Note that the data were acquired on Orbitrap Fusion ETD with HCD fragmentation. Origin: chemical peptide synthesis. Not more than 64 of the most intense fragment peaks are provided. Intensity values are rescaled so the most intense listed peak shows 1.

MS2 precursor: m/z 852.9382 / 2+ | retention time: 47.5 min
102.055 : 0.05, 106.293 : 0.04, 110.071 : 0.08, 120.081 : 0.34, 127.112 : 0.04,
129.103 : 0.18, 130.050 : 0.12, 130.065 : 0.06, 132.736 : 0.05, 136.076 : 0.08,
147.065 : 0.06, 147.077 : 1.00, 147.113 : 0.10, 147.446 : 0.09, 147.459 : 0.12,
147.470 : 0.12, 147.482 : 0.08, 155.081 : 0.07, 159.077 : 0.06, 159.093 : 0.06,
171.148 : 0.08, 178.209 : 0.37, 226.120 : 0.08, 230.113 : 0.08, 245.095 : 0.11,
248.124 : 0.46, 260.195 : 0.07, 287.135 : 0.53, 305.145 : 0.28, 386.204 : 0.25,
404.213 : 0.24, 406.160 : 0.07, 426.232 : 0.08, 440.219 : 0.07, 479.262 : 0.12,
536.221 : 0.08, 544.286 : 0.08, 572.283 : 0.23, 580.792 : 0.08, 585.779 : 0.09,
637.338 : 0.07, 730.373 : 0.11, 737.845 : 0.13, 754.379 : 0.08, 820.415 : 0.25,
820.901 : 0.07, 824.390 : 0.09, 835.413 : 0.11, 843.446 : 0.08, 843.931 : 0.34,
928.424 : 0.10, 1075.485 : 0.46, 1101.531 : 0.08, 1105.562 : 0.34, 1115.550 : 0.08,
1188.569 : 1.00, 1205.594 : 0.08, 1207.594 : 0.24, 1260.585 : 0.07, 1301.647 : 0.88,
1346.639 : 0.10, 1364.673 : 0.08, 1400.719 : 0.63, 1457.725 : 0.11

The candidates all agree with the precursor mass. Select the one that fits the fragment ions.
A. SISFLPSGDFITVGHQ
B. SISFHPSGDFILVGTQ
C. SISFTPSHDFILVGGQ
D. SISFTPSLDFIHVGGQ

The answer is B. b and y ions with a match: 3 for A, 10 for B, 1 for C and 1 for D.

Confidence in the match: 99%
Assignments: 110.071 H immonium, 120.081 F immonium, 130.050 y1-NH3, 147.077 y1, 159.077 int(GT), 230.113 y2-H2O, 248.124 y2, 287.135 y3-H2O, 305.145 y3, 386.204 y4-H2O, 404.213 y4, 544.286 a5, 572.283 b5, 585.779 b11-H2O++, 843.931 prec-H2O++, 928.424 b9, 1075.485 b10, 1188.569 b11, 1301.647 b12, 1400.719 b13